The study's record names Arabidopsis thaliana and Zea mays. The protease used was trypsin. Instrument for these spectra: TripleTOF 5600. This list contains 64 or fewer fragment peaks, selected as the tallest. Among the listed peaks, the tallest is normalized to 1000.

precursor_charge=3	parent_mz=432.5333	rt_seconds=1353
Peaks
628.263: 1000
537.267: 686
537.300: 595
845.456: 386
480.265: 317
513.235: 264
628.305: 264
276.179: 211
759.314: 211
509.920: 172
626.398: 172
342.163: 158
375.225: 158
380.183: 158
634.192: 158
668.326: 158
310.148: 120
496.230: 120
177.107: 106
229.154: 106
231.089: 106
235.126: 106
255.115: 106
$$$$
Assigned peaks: 480.27 (y4); 537.27 (y5); 668.33 (y6); 513.24 (b5); 628.26 (b6); 759.31 (b7); 255.12 (b2-NH3); 496.23 (b5-NH3)
Sequence: DRPGSDMGGFTR
ID confidence: very likely
Competing matches: none in contention
Molecular formula: C52H82N18O19S | Precursor error: +4.3 ppm | Matched intensity: 49% | Bond coverage: 4 of 11 | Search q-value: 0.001 | Order taken from the database: D1-S5, G9-R12